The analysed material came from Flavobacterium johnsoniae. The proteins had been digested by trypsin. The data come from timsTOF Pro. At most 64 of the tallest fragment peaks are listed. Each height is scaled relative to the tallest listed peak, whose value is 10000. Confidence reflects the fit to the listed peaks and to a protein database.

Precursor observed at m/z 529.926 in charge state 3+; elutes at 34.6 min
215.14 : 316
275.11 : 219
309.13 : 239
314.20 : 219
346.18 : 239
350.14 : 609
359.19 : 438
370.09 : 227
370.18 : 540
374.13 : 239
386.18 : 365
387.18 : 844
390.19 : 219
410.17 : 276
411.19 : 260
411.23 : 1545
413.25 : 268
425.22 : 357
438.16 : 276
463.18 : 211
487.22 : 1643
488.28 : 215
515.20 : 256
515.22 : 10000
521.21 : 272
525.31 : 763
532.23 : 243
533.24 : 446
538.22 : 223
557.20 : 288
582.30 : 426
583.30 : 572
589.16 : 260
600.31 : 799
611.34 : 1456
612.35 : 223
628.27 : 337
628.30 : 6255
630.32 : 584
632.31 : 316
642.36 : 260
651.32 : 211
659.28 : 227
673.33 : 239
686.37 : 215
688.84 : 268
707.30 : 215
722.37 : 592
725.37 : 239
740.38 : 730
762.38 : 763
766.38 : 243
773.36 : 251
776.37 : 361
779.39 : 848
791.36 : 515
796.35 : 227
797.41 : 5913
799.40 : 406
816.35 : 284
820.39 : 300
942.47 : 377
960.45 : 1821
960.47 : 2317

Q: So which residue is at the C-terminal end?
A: K = lysine.

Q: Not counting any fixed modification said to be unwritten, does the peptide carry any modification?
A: No, there is none to report.

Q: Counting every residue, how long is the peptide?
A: The peptide is 14 residues long.

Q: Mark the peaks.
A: 350.14 (int. YGE) | 386.18 (b4) | 387.18 (b7-H2O²⁺) | 390.19 (y7-H2O²⁺) | 411.23 (y3) | 487.22 (a5) | 515.22 (b5) | 600.31 (a6) | 611.34 (y5) | 628.30 (b6) | 722.37 (y6-H2O) | 740.38 (y6) | 773.36 (b7-H2O) | 779.39 (y7-H2O) | 791.36 (b7) | 797.41 (y7) | 942.47 (y8-H2O) | 960.47 (y8)

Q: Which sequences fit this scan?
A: RGGDEIYGESIYTK
Est. probability: 99%

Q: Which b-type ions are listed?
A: b4, b5, b6 and b7.

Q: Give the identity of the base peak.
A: m/z 515.22 is b5: the first 5 residues (RGGDE), charge 1+.

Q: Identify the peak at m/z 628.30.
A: m/z 628.30 represents b6, namely the first 6 residues (RGGDEI), charge 1+.